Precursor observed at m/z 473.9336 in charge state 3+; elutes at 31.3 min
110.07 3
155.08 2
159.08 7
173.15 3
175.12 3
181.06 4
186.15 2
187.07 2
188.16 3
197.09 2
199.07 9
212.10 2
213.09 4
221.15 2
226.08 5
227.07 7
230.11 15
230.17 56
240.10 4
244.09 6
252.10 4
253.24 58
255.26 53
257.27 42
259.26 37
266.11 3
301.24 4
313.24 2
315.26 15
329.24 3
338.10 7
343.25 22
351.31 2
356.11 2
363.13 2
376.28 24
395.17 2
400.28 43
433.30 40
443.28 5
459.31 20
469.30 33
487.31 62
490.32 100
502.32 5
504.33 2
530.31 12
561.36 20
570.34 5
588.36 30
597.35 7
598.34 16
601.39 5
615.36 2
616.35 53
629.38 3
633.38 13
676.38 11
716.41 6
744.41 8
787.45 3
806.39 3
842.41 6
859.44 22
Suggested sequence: (+229.16)-IGSEQDAGGK(+229.16) (99%)
Modified residues: a TMT 6/10/11-plex tag on the N-terminus and a TMT 6/10/11-plex tag on K10; Chemical formula: C54[13C]8H104N14[15N]2O21; Monoisotopic mass: 1418.7771 Da; Mass error: +1.3 ppm; Share of listed intensity explained: 63%; Cleavages seen: 9 of 9; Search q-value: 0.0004; Stretches of unproven order: none
Peaks accounted for: y1 376.28, y2 433.30, y3 490.32, y4 561.36, y5 676.38, b1 343.25, b2 400.28, b3 487.31, b4 616.35, b5 744.41, b6 859.44, b3-H2O 469.30, b4-H2O 598.34, b6-NH3 842.41, a1 315.26, a3 459.31, a4 588.36, a5 716.41, internal DA-CO 159.08, internal DA 187.07, internal QD 244.09, tag ion 230.17

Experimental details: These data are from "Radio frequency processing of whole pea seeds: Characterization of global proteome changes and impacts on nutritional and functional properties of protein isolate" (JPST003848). Organism of origin: Lathyrus oleraceus subsp. oleraceus. Protein digestion was performed with trypsin. The measurements were made on Q Exactive.